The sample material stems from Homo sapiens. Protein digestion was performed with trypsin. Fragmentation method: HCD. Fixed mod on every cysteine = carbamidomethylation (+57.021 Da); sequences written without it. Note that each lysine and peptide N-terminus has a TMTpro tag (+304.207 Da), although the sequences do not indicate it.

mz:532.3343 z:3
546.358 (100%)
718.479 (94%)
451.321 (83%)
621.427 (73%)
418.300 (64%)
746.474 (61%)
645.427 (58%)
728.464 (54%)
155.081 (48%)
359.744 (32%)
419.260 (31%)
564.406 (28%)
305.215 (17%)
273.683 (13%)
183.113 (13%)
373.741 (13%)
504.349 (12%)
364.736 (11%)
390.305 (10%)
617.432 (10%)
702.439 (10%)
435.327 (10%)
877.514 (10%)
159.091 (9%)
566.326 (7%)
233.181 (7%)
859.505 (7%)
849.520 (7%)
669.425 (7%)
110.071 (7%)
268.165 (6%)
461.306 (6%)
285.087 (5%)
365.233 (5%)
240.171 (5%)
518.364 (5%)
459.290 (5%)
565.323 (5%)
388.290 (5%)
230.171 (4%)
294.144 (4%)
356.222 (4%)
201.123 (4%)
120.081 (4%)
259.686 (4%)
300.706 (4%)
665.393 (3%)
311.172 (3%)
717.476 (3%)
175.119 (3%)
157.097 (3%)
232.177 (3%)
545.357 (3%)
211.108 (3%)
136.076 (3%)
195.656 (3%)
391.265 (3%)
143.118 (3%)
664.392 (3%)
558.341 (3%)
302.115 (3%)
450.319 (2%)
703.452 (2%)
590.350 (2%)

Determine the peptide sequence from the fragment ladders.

Taking the precursor at m/z 532.3343 with its charge of 3+, we get a neutral mass of 1593.981 Da.

y ladder (C-terminus first), start = water + proton (19.018):
y1 451.321: +432.303 = K(+304.21)
y2 564.406: +113.085 = L/I
y3 621.427: +57.021 = G
y4 718.479: +97.052 = P
y5 849.520: +131.041 = M
Interval from the last y ion to the full peptide (MH+): 745.47 = residues left unassigned

We read the b series from the N-terminus, starting from a proton (1.007):
b1 418.300: +417.293 = L/I with the terminal +304.21
b2 546.358: +128.058 = Q
b3 645.427: +99.069 = V
b4 746.474: +101.047 = T
b5 877.514: +131.040 = M

Peptide match LQVTMPGIK; calc. mass 1593.977 Da. The steps do not tell L from I, so the letters chosen there are not shown by the ladders.

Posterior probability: 99%
Identified fragments: {"y(1)": 451.321, "y(2)": 564.406, "y(3)": 621.427, "y(4)": 718.479, "y(4)^2": 359.744, "y(5)": 849.520, "b(1)": 418.300, "b(2)": 546.358, "b(3)": 645.427, "b(4)": 746.474, "b(5)": 877.514, "b(4)-H2O": 728.464, "b(5)-H2O": 859.505, "a(1)": 390.305, "a(2)": 518.364, "a(3)": 617.432, "int(PG)": 155.081, "int(VT-H2O)": 183.113, "int(VT)": 201.123, "int(PGI)": 268.165, "whole tag": 305.215}